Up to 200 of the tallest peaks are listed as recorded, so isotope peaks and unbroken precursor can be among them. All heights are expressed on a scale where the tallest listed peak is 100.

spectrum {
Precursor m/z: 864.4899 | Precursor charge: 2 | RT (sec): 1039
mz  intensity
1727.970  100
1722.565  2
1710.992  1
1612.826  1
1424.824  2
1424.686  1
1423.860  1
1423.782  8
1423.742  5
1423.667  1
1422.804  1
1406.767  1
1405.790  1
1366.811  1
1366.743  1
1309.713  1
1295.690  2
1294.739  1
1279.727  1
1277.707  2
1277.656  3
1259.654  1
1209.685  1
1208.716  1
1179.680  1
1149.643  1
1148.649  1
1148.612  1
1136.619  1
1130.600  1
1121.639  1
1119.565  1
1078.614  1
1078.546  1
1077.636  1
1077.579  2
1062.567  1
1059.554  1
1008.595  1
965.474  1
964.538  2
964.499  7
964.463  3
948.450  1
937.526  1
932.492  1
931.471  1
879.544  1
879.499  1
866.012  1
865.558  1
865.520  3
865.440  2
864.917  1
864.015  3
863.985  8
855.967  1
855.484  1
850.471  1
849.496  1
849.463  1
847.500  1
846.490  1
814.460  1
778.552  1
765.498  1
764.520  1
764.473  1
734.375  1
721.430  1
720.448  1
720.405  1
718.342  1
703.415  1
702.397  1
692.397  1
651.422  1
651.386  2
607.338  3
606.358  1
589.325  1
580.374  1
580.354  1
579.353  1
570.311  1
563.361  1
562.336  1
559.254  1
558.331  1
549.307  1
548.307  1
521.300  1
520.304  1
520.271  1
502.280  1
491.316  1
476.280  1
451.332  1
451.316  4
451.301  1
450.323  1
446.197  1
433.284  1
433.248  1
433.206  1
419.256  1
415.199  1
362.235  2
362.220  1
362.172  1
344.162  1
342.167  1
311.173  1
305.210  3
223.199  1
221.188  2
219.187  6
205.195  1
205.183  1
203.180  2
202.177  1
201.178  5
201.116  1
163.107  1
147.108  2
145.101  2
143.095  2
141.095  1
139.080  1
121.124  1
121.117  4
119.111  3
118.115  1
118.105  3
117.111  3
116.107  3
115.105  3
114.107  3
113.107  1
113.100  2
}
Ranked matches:
1) [+304.2054]-GGTSIEDLAEK[+304.2054] (prob. 99%)
Mods: an iTRAQ 8-plex tag on the N-terminus and an iTRAQ 8-plex tag on K11; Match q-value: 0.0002; Neutral mass: 1726.965 Da; Stretches of unproven order: none
Fragment annotation:
m/z 113.107: tag reporter
m/z 114.107: tag reporter
m/z 115.105: tag reporter
m/z 116.107: tag reporter
m/z 117.111: tag reporter
m/z 118.105: tag reporter
m/z 118.115: tag reporter
m/z 119.111: tag reporter
m/z 121.117: tag reporter
m/z 305.210: tag ion
m/z 362.235: b1
m/z 419.256: b2
m/z 451.316: y1
m/z 520.304: b3
m/z 580.354: y2
m/z 589.325: b4-H2O
m/z 607.338: b4
m/z 651.386: y3
m/z 702.397: b5-H2O
m/z 720.405: b5
m/z 764.473: y4
m/z 849.463: b6
m/z 855.484: p-H2O^2
m/z 855.967: p-NH3^2
m/z 879.499: y5
m/z 964.499: b7
m/z 1059.554: b8-H2O
m/z 1077.579: b8
m/z 1121.639: y7
m/z 1130.600: b9-H2O
m/z 1148.612: b9
m/z 1259.654: b10-H2O
m/z 1277.656: b10
m/z 1309.713: y9
m/z 1366.743: y10
m/z 1727.970: p

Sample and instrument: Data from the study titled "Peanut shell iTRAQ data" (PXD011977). Taxon: Arachis hypogaea. Sample details: run type: fraction series; material: shell; extract: high-pH reversed-phase peptide fraction; itraq channels: mixed treatment conditions. enzyme=trypsin. The experiment used TripleTOF 5600 as its mass spectrometer.